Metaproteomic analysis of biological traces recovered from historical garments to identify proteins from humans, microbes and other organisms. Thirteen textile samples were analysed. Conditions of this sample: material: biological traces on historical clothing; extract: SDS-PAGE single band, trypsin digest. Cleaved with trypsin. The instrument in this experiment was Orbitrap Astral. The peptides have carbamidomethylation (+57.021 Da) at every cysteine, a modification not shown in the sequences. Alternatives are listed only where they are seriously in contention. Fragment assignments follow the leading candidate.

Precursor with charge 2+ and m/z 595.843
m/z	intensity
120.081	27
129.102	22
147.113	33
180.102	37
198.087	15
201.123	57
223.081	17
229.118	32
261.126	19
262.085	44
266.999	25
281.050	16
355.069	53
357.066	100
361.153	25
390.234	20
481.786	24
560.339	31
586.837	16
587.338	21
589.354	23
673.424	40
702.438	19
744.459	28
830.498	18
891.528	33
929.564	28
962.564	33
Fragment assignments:
ion	m/z
y1+	147.113
y3+	390.234
y5+	560.339
y6+	673.424
y7+	744.459
y8+	891.528
y9+	962.564
y9++	481.786
b2+	229.118
y1-H2O+	129.102
a2+	201.123
precursor-H2O++	586.837
immonium F	120.081
precursor-H2O++ isotope	587.338
Ranked matches:
1) EVAFALGLKDK [99%]
PTMs: none
Chemical formula: C55H91N13O16
Theoretical neutral mass: 1189.6707 Da
Backbone bonds with an ion: 7 of 10
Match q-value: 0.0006
Neutral mass: 1189.671 Da
Order taken from the database: E1-V2, G7-L8, K9-D10